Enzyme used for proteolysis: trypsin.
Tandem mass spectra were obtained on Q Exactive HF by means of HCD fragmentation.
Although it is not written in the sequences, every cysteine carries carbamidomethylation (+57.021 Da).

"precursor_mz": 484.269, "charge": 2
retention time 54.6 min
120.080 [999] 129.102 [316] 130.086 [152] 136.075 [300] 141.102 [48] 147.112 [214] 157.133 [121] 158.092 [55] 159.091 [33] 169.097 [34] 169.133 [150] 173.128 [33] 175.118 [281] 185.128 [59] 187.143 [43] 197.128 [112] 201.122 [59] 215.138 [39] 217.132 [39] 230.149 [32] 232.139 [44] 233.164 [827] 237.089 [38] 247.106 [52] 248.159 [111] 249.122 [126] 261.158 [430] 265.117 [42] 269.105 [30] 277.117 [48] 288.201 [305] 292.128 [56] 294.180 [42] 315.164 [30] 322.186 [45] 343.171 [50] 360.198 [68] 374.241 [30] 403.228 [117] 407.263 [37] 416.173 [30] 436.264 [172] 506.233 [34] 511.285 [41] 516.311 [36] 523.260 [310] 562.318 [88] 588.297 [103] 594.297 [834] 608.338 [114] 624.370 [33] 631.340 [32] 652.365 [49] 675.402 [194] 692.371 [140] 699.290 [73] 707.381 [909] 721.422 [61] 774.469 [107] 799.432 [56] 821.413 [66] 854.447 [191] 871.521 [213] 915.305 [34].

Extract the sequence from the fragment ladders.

A precursor at m/z 484.269 with charge 2+ means a neutral mass of 966.523 Da.

Stepping through the y ions from the C-terminus, beginning from water plus a proton (19.018):
y1 175.118: +156.100 = R
y2 232.139: +57.021 = G
y3 360.198: +128.059 = Q
y4 523.260: +163.062 = Y
y5 594.297: +71.037 = A
y6 707.381: +113.084 = L/I
y7 854.447: +147.066 = F
Final y -> MH+: 113.08 = L/I

b-ion series, N-terminus onward, starting at 1.007 (a proton):
b2 261.158: +260.151 = maybe F + L/I; order not shown
b3 374.241: +113.083 = L/I
b5 608.338: +234.097 = maybe A + Y, or F + S, or H + P; order not shown
Between the last b ion and the whole peptide (MH+ - H2O): 341.18 = residues left unassigned

Match: LFIAYQGR, calculated mass 966.529 Da. The masses do not tell L from I, so that choice is not read from the ladders.

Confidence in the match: 99%
What each peak is:
y1	175.12
y2	232.14
y3	360.20
y4	523.26
y5	594.30
y6	707.38
y7	854.45
b2	261.16
b3	374.24
b5	608.34
y1-NH3	158.09
y3-NH3	343.17
y4-NH3	506.23
a2	233.16
internal-IA-CO	157.13
internal-IA	185.13
internal-YQ	292.13
immonium F	120.08
immonium Y	136.08